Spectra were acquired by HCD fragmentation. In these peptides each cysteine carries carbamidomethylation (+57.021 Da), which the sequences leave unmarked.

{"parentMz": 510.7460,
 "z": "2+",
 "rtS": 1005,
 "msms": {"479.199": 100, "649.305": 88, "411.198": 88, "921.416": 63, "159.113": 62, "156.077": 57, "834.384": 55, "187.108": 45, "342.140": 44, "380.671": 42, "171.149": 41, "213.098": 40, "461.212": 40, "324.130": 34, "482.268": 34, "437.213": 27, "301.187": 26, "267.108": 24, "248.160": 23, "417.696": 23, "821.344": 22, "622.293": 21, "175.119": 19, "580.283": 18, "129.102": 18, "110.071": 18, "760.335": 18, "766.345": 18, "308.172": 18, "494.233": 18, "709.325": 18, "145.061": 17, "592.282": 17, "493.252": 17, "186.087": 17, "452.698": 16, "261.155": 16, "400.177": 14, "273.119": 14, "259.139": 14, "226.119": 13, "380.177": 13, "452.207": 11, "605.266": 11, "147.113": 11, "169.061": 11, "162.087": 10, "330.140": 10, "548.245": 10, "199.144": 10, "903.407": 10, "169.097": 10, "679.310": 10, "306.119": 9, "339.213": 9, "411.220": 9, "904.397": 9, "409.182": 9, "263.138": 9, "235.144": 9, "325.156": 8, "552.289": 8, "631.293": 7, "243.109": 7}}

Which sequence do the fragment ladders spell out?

For the precursor at m/z 510.7460 in charge state 2+, the neutral mass is 1019.477 Da.

y-ion series, C-terminus onward, starting at 19.018 (water plus a proton):
y1 156.077: +137.059 = H
y2 213.098: +57.021 = G
y3 342.140: +129.042 = E
y4 479.199: +137.059 = H
y5 592.282: +113.083 = L/I
y6 649.305: +57.023 = G
y8 834.384: +185.079 = perhaps A + N, or G + Q (order unknown)
y9 921.416: +87.032 = S
Taking the last y ion from MH+ leaves 99.07 = V

These steps get as far as VS(185.079 Da)GLHEGH, leaving the gaps open. Any L could be I.

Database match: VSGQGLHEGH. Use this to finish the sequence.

- GQ: calculated 185.080, observed 185.079
The peptide's calculated mass is 1019.478 Da.

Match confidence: 99%
Explained peaks: 110.071 (H immonium), 145.061 (internal-SG), 156.077 (y1), 159.113 (a2), 169.097 (b2-H2O), 186.087 (internal-GQ), 187.108 (b2), 213.098 (y2), 226.119 (b3-H2O), 243.109 (internal-GQG), 267.108 (internal-HE), 273.119 (internal-SGQ), 308.172 (internal-GLH), 324.130 (y3-H2O), 325.156 (y6^2), 330.140 (internal-SGQG), 342.140 (y3), 380.177 (y7-H2O^2), 380.671 (y7-NH3^2), 409.182 (y8-NH3^2), 411.198 (b5-H2O), 417.696 (y8^2), 437.213 (internal-GLHE), 452.207 (y9-H2O^2), 452.698 (y9-NH3^2), 461.212 (y9^2), 479.199 (y4), 592.282 (y5), 631.293 (y6-H2O), 649.305 (y6), 760.335 (y7-NH3), 834.384 (y8), 903.407 (y9-H2O), 904.397 (y9-NH3), 921.416 (y9)